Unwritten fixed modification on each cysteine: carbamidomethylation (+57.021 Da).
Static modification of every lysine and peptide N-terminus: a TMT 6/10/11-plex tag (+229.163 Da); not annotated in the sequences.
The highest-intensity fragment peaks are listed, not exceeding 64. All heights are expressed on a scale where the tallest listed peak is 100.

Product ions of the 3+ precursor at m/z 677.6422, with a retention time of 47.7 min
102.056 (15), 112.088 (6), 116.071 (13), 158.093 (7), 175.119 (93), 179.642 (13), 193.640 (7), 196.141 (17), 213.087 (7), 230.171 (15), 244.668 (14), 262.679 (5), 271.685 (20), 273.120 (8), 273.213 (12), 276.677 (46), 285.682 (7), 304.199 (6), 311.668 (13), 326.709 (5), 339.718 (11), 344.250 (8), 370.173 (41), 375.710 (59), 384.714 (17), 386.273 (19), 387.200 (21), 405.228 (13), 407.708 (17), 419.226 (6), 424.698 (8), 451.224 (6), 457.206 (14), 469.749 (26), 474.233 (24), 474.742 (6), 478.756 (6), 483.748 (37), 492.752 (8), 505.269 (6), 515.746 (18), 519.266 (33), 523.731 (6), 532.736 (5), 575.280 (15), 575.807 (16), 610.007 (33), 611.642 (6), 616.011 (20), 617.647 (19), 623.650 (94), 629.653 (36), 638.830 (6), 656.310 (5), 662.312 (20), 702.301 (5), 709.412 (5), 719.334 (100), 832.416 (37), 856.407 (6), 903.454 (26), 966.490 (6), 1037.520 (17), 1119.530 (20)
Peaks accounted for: y(1) +R (175.119) | y(3) +PD (387.200) | y(4) +S (474.233) | y(5) +T (575.280) | y(6) +S (662.312) | y(7) +G (719.334) | y(8) +L (832.416) | y(9) +A (903.454) | y(11) +SE (1119.530) | b(1) +R (386.273) | b(1)++ (193.640) | y(1)-NH3 (158.093) | y(2)-NH3 (273.120) | y(3)-NH3 (370.173) | y(4)-NH3 (457.206) | y(7)-NH3 (702.301) | b(3)-H3PO4++ (276.677) | b(5)-H3PO4++ (407.708) | b(6)-H3PO4++ (451.224) | b(7)-H3PO4++ (515.746) | precursor-CH4SO+++ (656.310) | int PD (213.087) | Imm-E (102.056) | Imm-R-NH3 (112.088) | whole tag (230.171)
Proposed peptide: RPS[Phospho]M[Oxidation]DSEALGSTSPDR
Conf.: almost certain
Chemical formula: C75[13C]4H133N23[15N]O34PS; Error: +3.4 ppm; Cleavages seen: 10 of 15; Protein match: Rho guanine nucleotide exchange factor 17 (Arhgef17, Q80U35); Protein positions: 140-155; Taxon: Mus musculus

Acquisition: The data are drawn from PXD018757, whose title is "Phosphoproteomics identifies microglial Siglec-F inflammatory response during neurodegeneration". The sample comes from Mus musculus. The sample: method: TMT labelled, phosphopeptide enrichment, LC-MS/MS. Proteins were proteolysed with trypsin. Fragmentation type: HCD.